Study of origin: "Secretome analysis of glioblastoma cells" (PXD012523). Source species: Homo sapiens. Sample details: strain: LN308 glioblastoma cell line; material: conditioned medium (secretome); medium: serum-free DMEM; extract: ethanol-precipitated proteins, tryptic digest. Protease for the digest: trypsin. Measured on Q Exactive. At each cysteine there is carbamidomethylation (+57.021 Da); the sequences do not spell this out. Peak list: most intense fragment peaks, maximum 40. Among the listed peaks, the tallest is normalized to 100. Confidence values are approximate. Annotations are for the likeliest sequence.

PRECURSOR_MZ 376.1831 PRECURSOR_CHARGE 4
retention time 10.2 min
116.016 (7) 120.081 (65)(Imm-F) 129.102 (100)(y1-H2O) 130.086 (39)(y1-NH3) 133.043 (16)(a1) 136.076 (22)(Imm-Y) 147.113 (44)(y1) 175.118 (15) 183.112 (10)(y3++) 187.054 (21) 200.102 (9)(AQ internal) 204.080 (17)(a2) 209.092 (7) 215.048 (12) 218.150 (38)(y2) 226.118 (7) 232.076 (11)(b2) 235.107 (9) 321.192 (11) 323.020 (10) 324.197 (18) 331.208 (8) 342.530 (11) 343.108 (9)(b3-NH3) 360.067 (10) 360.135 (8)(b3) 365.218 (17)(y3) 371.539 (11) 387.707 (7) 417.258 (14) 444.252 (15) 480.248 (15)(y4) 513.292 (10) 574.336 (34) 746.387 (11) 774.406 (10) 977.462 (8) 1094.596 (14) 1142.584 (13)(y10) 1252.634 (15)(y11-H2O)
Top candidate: CAQYKKDGADFAK
Confidence: secure, 99%
Alternative assignments: none
Modified residues: only the fixed ones | Formula: C65H100N18O21S | Monoisotopic mass: 1500.7031 Da | Mass error: +0.1 ppm | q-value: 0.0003 | Observed mass: 1500.703 Da | Order taken from the database: C1-A2, Y4-A9